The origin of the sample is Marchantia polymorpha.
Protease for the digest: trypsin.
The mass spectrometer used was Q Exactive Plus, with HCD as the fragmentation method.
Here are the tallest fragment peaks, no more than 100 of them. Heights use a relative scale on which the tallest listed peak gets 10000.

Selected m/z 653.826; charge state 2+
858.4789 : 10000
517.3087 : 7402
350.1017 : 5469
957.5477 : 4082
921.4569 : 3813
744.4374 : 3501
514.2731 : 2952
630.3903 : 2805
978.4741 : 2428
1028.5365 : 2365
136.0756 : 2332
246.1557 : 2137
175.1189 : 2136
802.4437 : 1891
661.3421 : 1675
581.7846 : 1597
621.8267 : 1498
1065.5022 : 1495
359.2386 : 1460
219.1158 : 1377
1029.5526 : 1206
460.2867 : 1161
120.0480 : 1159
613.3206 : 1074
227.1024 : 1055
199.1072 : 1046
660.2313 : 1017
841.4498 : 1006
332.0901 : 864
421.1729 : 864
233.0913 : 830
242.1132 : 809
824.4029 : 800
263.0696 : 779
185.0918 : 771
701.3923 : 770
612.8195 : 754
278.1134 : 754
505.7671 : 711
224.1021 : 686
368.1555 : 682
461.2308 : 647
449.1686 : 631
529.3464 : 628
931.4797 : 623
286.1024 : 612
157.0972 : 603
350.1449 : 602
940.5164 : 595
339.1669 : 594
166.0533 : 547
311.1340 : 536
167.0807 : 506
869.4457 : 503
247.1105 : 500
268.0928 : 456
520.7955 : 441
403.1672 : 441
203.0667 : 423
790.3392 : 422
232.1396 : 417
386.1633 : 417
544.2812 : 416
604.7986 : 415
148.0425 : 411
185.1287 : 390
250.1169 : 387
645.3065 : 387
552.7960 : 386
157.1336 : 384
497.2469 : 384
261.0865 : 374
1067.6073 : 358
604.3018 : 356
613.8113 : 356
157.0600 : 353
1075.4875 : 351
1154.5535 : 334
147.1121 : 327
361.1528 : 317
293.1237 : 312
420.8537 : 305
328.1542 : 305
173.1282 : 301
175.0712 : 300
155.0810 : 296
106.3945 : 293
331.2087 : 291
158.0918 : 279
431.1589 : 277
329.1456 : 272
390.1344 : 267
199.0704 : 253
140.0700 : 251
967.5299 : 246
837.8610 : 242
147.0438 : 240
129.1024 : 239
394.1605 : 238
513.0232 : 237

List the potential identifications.
SDM(ox)VNNLGTIAR, probability 99%

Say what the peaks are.
858.4789 y8+ | 517.3087 y5+ | 350.1017 b3+ | 957.5477 y9+ | 744.4374 y7+ | 630.3903 y6+ | 246.1557 y2+ | 175.1189 y1+ | 621.8267 parent-CH4SO++ | 359.2386 y3+ | 219.1158 int M(ox)V-CO | 460.2867 y4+ | 660.2313 b6-NH3+ | 841.4498 y8-NH3+ | 332.0901 b3-H2O+ | 421.1729 a4+ | 263.0696 int DM(ox) | 449.1686 b4+ | 286.1024 b3-CH4SO+ | 940.5164 y9-NH3+ | 247.1105 int M(ox)V | 520.7955 y10-CH4SO++ | 203.0667 b2+ | 790.3392 b7+ | 544.2812 y10-NH3++ | 185.1287 int IA | 645.3065 parent-NH3++ | 552.7960 y10++ | 157.1336 int IA-CO | 361.1528 int M(ox)VN | 175.0712 a2+ | 158.0918 y1-NH3+ | 431.1589 b4-H2O+

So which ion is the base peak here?
At m/z 858.4789: y8+, corresponding to the last 8 residues (NNLGTIAR), charge 1+.

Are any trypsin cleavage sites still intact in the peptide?
No, none.

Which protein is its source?
Histidine kinase/HSP90-like ATPase domain-containing protein (AXG93_523s1080, A0A176VW23), residues 218 to 229 (shared; other genes: 1).

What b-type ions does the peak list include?
b2, b3, b4 and b7.